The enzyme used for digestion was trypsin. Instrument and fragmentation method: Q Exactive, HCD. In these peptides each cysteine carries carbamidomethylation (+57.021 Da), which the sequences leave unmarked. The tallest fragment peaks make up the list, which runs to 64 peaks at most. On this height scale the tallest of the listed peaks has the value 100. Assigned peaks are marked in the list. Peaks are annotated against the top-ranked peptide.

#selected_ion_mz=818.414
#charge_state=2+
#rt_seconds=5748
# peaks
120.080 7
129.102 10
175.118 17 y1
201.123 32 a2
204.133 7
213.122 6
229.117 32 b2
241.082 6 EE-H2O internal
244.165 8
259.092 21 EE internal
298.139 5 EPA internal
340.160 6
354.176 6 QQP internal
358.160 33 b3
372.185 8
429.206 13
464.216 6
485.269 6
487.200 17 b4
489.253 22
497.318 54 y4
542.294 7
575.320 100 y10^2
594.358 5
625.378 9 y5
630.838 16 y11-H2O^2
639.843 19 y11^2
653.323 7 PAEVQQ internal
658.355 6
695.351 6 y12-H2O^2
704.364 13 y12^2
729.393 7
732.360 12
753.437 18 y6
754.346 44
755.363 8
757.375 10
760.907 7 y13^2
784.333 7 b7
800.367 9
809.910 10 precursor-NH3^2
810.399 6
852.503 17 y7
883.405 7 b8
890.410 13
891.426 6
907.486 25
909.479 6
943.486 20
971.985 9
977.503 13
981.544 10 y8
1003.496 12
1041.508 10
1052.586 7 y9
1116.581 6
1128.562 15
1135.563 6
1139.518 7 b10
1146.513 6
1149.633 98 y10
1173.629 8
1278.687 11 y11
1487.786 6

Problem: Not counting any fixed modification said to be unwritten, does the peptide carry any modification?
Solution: Nope.

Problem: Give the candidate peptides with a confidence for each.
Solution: DLEEPAEVQQPPKR - good, 90%

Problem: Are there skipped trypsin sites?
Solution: 1, on the C-terminal side of K13.